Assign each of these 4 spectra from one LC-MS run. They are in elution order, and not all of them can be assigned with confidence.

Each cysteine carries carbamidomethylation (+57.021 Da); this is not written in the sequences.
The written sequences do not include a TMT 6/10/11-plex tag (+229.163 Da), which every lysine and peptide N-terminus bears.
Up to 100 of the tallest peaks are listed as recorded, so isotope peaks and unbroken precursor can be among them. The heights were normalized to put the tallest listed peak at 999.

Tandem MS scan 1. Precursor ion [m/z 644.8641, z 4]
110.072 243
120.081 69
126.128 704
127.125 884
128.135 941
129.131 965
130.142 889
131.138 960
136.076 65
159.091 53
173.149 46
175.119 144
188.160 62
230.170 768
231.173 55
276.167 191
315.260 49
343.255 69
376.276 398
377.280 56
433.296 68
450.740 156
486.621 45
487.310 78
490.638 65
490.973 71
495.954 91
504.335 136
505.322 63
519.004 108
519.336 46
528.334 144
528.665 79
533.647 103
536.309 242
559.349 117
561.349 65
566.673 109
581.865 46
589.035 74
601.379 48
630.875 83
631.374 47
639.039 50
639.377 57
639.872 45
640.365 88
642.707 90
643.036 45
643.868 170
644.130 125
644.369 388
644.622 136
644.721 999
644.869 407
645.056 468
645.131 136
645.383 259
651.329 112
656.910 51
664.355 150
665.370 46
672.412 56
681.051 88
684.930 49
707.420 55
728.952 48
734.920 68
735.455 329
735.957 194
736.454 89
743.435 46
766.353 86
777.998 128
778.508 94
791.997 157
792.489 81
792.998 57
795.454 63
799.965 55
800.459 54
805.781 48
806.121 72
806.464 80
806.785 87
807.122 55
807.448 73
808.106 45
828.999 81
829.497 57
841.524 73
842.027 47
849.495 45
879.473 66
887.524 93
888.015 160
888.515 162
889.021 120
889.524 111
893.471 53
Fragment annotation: 126.13 tag reporter, 127.13 tag reporter, 128.14 tag reporter, 129.13 tag reporter, 130.14 tag reporter, 131.14 tag reporter, 230.17 intact tag, 231.17 intact tag isotope, 376.28 y1, 377.28 y1 isotope, 450.74 b6++, 495.95 b9+++, 533.65 b10+++, 536.31 y2, 566.67 b11+++, 640.37 prec-H2O++++, 642.71 b13+++, 643.04 b13+++ isotope, 651.33 y3, 681.05 b14+++, 734.92 b9-NH3++, 743.44 b9++, 766.35 y4, 799.97 b10++, 800.46 b10++ isotope, 849.50 b11++
Candidate: NRTPSDVKELVLDN[Deamidated]CK (near certain, 99%)
PTMs: deamidation on N14 | Monoisotopic mass: 2575.4248 Da | Bonds covered: 8 of 15

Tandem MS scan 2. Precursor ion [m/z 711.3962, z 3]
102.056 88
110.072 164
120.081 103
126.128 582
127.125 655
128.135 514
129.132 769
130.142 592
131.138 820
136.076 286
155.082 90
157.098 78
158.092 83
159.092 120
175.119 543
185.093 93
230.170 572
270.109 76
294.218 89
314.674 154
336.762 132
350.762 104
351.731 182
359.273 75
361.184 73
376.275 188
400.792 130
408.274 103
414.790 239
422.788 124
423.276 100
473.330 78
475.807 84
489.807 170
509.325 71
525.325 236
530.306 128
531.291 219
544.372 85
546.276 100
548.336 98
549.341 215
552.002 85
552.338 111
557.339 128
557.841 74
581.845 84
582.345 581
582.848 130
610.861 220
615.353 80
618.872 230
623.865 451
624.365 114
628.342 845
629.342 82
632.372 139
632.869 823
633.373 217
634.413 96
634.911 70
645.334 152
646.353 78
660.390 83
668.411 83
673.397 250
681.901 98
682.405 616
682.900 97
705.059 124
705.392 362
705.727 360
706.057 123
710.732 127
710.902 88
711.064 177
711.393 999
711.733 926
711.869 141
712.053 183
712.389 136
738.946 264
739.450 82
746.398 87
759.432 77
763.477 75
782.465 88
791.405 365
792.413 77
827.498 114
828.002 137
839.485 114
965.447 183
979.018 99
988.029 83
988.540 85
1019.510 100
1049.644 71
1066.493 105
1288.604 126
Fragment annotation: 126.13 tag reporter, 127.13 tag reporter, 128.14 tag reporter, 129.13 tag reporter, 130.14 tag reporter, 131.14 tag reporter, 158.09 y1-NH3, 159.09 imm(W), 175.12 y1, 230.17 intact tag, 294.22 b1++, 350.76 b2++, 414.79 b3++, 546.28 y5, 548.34 b6-H2O++, 557.34 b6++, 557.84 b6++ isotope, 705.39 prec-H2O+++, 705.73 prec-H2O+++ isotope, 706.06 prec-H2O+++ 2nd isotope, 711.39 prec+++, 711.73 prec+++ isotope, 746.40 y7, 1019.51 y9
Candidate: KLQP[Oxidation]GDLCTVAGWGR (likely, 65%)

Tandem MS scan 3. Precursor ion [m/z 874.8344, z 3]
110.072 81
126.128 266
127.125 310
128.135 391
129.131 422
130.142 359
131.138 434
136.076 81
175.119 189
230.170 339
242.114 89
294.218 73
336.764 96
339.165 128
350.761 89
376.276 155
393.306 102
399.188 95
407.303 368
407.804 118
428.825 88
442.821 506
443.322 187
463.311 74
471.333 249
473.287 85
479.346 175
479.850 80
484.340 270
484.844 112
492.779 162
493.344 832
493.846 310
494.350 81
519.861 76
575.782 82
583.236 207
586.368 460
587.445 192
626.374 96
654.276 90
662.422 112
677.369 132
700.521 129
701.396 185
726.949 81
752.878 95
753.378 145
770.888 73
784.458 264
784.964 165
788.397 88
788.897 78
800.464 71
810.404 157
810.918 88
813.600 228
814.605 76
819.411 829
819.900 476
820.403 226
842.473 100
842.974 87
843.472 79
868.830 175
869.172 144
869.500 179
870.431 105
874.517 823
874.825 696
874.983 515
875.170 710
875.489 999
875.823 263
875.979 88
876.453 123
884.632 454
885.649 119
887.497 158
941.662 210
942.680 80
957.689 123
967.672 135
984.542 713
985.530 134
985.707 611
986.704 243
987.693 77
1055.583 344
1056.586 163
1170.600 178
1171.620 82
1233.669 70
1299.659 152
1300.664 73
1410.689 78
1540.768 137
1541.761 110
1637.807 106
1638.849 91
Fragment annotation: 126.13 tag reporter, 127.13 tag reporter, 128.14 tag reporter, 129.13 tag reporter, 130.14 tag reporter, 131.14 tag reporter, 175.12 y1, 230.17 intact tag, 242.11 int P[Oxidation]Q, 294.22 b1++, 339.17 int PP[Oxidation]Q, 350.76 b2++, 399.19 int PSVD, 407.30 b3++, 407.80 b3++ isotope, 442.82 b4++, 443.32 b4++ isotope, 473.29 y4, 484.34 b5-H2O++, 484.84 b5-H2O++ isotope, 492.78 y9++, 493.34 b5++, 493.85 b5++ isotope, 494.35 b5++ 2nd isotope, 583.24 int PP[Oxidation]QED, 586.37 y5, 654.28 int PP[Oxidation]QEDA, 662.42 b8++, 700.52 b2, 701.40 y6, 726.95 b9++, 770.89 y14++, 784.46 b10++, 784.96 b10++ isotope, 800.46 y7, 810.40 y15-H2O++, 813.60 b3, 814.61 b3 isotope, 819.41 y15++, 868.83 prec-H2O+++, 869.17 prec-H2O+++ isotope, 869.50 prec-H2O+++ 2nd isotope, 884.63 b4, 887.50 y8, 967.67 b5-H2O, 984.54 y9, 1055.58 y10, 1056.59 y10 isotope, 1170.60 y11, 1299.66 y12, 1300.66 y12 isotope, 1410.69 y13-NH3, 1540.77 y14, 1541.76 y14 isotope, 1637.81 y15
Candidate: KILATPP[Oxidation]QEDAPSVDIANIR (likely, 75%)

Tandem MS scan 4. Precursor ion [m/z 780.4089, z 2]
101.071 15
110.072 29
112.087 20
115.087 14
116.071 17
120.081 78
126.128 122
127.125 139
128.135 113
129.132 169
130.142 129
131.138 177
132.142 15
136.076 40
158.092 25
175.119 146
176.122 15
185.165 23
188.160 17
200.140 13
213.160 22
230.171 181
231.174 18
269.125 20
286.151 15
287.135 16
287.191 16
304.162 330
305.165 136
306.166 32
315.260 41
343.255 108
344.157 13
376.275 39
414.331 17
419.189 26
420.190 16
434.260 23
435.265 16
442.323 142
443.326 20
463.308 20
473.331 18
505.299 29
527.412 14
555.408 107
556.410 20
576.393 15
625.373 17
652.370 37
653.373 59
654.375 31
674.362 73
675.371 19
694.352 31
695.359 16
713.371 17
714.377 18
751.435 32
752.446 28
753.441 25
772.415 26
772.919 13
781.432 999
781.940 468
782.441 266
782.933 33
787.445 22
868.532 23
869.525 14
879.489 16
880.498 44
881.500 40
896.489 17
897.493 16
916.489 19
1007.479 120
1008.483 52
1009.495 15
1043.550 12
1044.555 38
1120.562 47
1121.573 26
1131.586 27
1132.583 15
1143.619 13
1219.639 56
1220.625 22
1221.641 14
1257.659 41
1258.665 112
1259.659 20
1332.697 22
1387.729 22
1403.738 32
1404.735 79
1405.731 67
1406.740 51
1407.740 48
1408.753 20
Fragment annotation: 101.07 imm(Q), 112.09 imm(R-NH3), 120.08 imm(F), 126.13 tag reporter, 127.13 tag reporter, 128.14 tag reporter, 129.13 tag reporter, 130.14 tag reporter, 131.14 tag reporter, 132.14 tag reporter isotope, 136.08 imm(Y), 158.09 y1-NH3, 175.12 y1, 176.12 y1 isotope, 230.17 intact tag, 231.17 intact tag isotope, 286.15 y2-H2O, 287.14 y2-NH3, 287.19 b1, 304.16 y2, 305.17 y2 isotope, 306.17 y2 2nd isotope, 419.19 y3, 434.26 b2, 505.30 b3, 652.37 b4, 751.44 b5, 879.49 b6
Candidate: GFAFVQYVN[Deamidated]ER (near certain, 99%)
PTMs: deamidation on N9 | Monoisotopic mass: 1558.7983 Da | Bonds covered: 9 of 10

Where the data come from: Sample organism: Mus musculus. Experimental condition: material: bone marrow myeloid progenitor cells (Lineage- Sca1- Kit+); genotypes mixed: control (Elp3 floxed) and Elp3-deficient (Elp3 floxed vav-iCre), 3 each. Digestion enzyme: trypsin. Data acquired on Q Exactive.